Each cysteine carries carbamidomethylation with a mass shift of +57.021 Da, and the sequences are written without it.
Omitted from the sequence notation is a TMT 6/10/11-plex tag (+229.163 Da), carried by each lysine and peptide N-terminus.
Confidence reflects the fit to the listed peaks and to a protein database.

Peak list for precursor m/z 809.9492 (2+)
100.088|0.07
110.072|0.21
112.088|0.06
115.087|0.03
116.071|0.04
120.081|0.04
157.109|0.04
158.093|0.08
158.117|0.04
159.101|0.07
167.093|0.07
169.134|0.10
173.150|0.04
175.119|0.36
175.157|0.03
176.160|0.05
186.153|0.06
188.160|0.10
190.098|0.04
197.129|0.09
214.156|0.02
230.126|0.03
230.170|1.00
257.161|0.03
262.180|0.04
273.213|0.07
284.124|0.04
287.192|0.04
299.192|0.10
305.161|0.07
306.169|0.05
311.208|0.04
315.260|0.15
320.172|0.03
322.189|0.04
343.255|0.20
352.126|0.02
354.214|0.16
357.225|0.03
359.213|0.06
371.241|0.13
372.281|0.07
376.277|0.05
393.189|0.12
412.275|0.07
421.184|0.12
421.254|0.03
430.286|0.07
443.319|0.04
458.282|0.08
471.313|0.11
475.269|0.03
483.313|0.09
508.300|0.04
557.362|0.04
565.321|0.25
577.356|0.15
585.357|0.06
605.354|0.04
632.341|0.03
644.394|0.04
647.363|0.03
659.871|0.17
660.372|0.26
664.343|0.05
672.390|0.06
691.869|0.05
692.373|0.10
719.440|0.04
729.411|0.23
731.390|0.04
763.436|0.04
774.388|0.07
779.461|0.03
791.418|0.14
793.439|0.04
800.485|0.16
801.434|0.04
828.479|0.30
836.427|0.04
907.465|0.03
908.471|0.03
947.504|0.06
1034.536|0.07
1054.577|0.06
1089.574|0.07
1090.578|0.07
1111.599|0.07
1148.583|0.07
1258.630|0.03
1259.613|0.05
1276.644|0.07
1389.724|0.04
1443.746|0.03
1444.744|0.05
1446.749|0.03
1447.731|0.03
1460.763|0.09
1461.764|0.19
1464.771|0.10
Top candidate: LQNSGVPEGHPVR (very strong, 99%)
Chemical formula: C67[13C]4H116N21[15N]O21; Calculated mass: 1617.8790 Da; Precursor error: +3.0 ppm; Matched intensity: 54%; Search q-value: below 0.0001; Protein's organism: Mus musculus; Neutral mass: 1617.884 Da; Residues the ladder does not order: P7-E8, P11-V12
Peak assignments:
* 110.072 = Imm-H
* 112.088 = Imm-R-NH3
* 157.109 = y(1)-H2O
* 158.093 = y(1)-NH3
* 175.119 = y(1)
* 230.170 = tag ion
* 257.161 = y(2)-NH3
* 284.124 = int(PEG)
* 315.260 = a(1)
* 343.255 = b(1)
* 354.214 = y(3)-NH3
* 371.241 = y(3)
* 421.184 = int(PEGH)
* 443.319 = a(2)
* 471.313 = b(2)
* 508.300 = y(4)
* 557.362 = a(3)
* 565.321 = y(5)
* 585.357 = b(3)
* 644.394 = a(4)
* 672.390 = b(4)
* 729.411 = b(5)
* 774.388 = y(7)-NH3
* 791.418 = y(7)
* 800.485 = a(6)
* 801.434 = prec-NH3^2+
* 828.479 = b(6)
* 947.504 = y(9)
* 1034.536 = y(10)
* 1054.577 = b(8)
* 1111.599 = b(9)
* 1148.583 = y(11)
* 1258.630 = y(12)-H2O
* 1259.613 = y(12)-NH3
* 1276.644 = y(12)

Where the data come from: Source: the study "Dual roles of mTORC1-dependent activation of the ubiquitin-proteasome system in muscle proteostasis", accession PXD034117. Sample origin: Mus musculus. Experimental condition: material: skeletal muscle. Cleaved with trypsin. Note that the instrument was Q Exactive HF.